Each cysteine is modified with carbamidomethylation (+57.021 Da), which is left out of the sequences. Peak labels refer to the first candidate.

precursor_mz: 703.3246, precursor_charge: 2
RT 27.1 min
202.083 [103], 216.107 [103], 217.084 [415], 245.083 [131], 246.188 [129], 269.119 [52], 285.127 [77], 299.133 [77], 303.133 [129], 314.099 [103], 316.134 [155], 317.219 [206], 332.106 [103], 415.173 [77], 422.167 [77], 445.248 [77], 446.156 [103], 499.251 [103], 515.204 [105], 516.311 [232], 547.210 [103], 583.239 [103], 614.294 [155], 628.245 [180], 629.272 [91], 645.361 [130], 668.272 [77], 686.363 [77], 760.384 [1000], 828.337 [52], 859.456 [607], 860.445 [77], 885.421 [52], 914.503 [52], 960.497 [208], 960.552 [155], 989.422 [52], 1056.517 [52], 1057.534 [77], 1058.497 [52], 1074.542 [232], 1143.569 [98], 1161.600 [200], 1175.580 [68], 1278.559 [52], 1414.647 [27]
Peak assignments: 317.22 -> y3; 516.31 -> y5; 645.36 -> y6; 760.38 -> y7; 859.46 -> y8; 960.50 -> y9; 1074.54 -> y10; 332.11 -> b3; 446.16 -> b4; 547.21 -> b5; 1056.52 -> y10-H2O; 1057.53 -> y10-NH3; 1143.57 -> y11-H2O; 314.10 -> b3-H2O; 628.25 -> b6-H2O; 217.08 -> a2; 202.08 -> internal-SN; 303.13 -> internal-SNT
Best hit: DESNTVDEAQAVK
ID confidence: 99%
Modifications: none; Monoisotopic mass: 1404.6369 Da; Error: -1.6 ppm; Bonds covered: 7 of 12; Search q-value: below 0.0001; Order not fixed by the main ion series: D1-S3, A9-Q10, A11-K13

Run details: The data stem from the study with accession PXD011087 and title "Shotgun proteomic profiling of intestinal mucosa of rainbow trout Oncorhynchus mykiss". The sample is from Oncorhynchus mykiss. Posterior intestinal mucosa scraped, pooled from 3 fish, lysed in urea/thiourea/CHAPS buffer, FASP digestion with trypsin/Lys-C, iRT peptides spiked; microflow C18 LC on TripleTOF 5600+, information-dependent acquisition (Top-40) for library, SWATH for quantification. Sample conditions: material: posterior intestinal mucosa; treatment: Yersinia ruckeri biotype 2 (A7959-11) bath exposure; time: 3 days post exposure; extract: FASP tryptic digest. Digestion was done with trypsin. MS used: TripleTOF 5600.